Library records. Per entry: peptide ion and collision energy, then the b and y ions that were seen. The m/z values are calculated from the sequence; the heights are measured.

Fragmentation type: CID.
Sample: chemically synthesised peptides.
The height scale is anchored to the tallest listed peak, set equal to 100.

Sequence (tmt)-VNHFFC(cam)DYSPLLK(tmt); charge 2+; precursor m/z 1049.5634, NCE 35
329.239   6 = b1
376.276   33 = y1
443.282   16 = b2
489.360   23 = y2
575.271   5 = b7^2
580.340   28 = b3
602.444   4 = y3
656.803   1 = b8^2
686.363   1 = y9^2
699.497   82 = y4
700.319   41 = b9^2
727.409   32 = b4
748.845   2 = b10^2
786.529   28 = y5
805.387   5 = b11^2
828.426   7 = y11^2
861.929   2 = b12^2
874.477   23 = b5
885.448   13 = y12^2
949.592   100 = y6
1034.508   5 = b6
1064.619   11 = y7
1149.535   86 = b7
1224.650   26 = y8
1312.598   13 = b8
1371.718   38 = y9
1399.630   14 = b9
1496.683   1 = b10
1518.786   20 = y10
1609.767   8 = b11
1655.845   7 = y11
1722.851   12 = b12
1769.888   6 = y12

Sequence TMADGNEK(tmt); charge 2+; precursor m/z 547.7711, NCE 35
233.095   29 = b2
304.133   11 = b3
338.695   4 = y4^2
376.276   100 = y1
396.208   5 = y5^2
419.159   23 = b4
431.727   93 = y6^2
476.181   13 = b5
497.247   4 = y7^2
505.318   44 = y2
590.224   8 = b6
619.361   17 = y3
676.383   38 = y4
719.266   18 = b7
791.410   38 = y5
862.447   58 = y6

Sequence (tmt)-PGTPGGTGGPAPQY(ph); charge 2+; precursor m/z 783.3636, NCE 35
390.106   2 = y2
485.292   12 = b3
487.159   100 = y3
639.366   2 = b5
655.249   8 = y5
696.388   4 = b6
712.270   7 = y6
769.292   7 = y7
797.435   6 = b7
854.457   6 = b8
870.339   2 = y8
911.478   8 = b9
927.361   1 = y9
1008.531   1 = b10
1079.568   98 = b11
1081.435   16 = y11

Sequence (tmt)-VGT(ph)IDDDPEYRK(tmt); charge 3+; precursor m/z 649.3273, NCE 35
348.224   13 = y3^2
376.276   2 = y1
461.271   100 = y5^2
518.785   22 = y6^2
567.274   2 = b3
576.298   11 = y7^2
633.812   3 = y8^2
690.354   13 = y9^2
795.385   4 = b5
910.412   7 = b6
1025.439   27 = b7

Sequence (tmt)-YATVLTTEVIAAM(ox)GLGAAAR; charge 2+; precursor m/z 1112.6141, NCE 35
317.193   4 = y3
388.230   4 = y4
393.234   33 = b1
445.252   14 = y5
464.271   34 = b2
558.336   6 = y6
558.813   7 = y12^2
565.318   66 = b3
615.357   26 = y7
623.335   4 = y13^2
664.387   89 = b4
673.858   11 = y14^2
724.382   4 = y15^2
762.393   14 = y8
777.471   100 = b5
780.924   9 = y16^2
830.459   4 = y17^2
833.430   30 = y9
878.518   67 = b6
880.982   9 = y18^2
904.467   56 = y10
916.501   13 = y19^2
979.566   26 = b7
1017.551   50 = y11
1116.619   7 = y12
1207.677   83 = b9
1245.662   27 = y13
1320.761   67 = b10
1346.710   39 = y14
1391.798   47 = b11
1447.757   54 = y15
1462.835   34 = b12
1560.841   53 = y16
1609.871   10 = b13
1659.910   16 = y17
1666.892   6 = b14
1760.958   9 = y18
1779.976   9 = b15
1831.995   16 = y19
1836.998   3 = b16
1908.035   4 = b17
1979.072   4 = b18

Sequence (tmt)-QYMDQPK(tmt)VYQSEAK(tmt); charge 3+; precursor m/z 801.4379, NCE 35
358.229   9 = b1
376.276   12 = y1
447.313   15 = y2
521.292   8 = b2
576.355   5 = y3
652.333   6 = b3
663.387   18 = y4
675.368   15 = b7^2
705.922   10 = y8^2
724.902   28 = b8^2
754.448   43 = y9^2
767.360   100 = b4
791.446   13 = y5
806.434   4 = b9^2
818.477   59 = y10^2
870.463   22 = b10^2
875.991   4 = y11^2
895.418   18 = b5
913.979   8 = b11^2
941.511   10 = y12^2
954.509   21 = y6
978.500   22 = b12^2
992.471   2 = b6
1014.019   6 = b13^2
1023.043   14 = y13^2
1053.578   9 = y7
1349.729   1 = b7
1410.836   1 = y8
1448.797   2 = b8
1507.888   1 = y9